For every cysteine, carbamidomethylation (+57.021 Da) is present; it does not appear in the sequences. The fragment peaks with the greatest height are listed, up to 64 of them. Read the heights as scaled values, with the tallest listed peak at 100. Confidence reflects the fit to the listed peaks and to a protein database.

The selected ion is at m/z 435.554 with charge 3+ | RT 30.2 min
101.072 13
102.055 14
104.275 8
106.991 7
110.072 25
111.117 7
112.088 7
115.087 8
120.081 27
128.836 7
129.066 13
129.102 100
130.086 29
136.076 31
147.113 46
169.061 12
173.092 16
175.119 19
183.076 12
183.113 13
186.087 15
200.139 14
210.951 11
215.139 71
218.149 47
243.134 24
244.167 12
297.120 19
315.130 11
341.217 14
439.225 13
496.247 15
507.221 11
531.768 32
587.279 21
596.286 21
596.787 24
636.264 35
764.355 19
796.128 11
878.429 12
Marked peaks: 102.06 = Imm-E; 129.10 = y1-H2O; 130.09 = y1-NH3; 147.11 = y1; 186.09 = internal AN; 200.14 = y2-H2O; 215.14 = a2; 218.15 = y2; 243.13 = b2; 297.12 = internal EAN-H2O; 315.13 = internal EAN; 439.23 = y7(2+); 496.25 = y8(2+); 507.22 = y4; 531.77 = y9(2+); 587.28 = y10-H2O(2+); 596.29 = y10(2+); 596.79 = y10(2+)+i; 636.26 = y5; 764.36 = y6
Leading candidate: LEANLKECEAK [very strong]
Modified residues: only the fixed ones
Elemental formula: C54H93N15O20S
Monoisotopic mass: 1303.6442 Da
Backbone bonds with an ion: 9 of 10
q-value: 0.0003
From protein: Kinesin-like protein KIF20B (Kif20b, Q80WE4)
Protein positions: 1151-1161
Species: Mus musculus
Measured neutral mass: 1303.640 Da
Order taken from the database: C8-E9

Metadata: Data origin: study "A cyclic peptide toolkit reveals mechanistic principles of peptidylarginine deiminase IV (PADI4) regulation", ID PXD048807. Biological source: Mus musculus. The sample: strain: E14 mouse embryonic stem cells; material: cell lysate; genotype: stable expression of human PADI4; extract: cyclic peptide pull-down. Protein cleavage by trypsin. Precursors were fragmented using HCD; instrument: Q Exactive.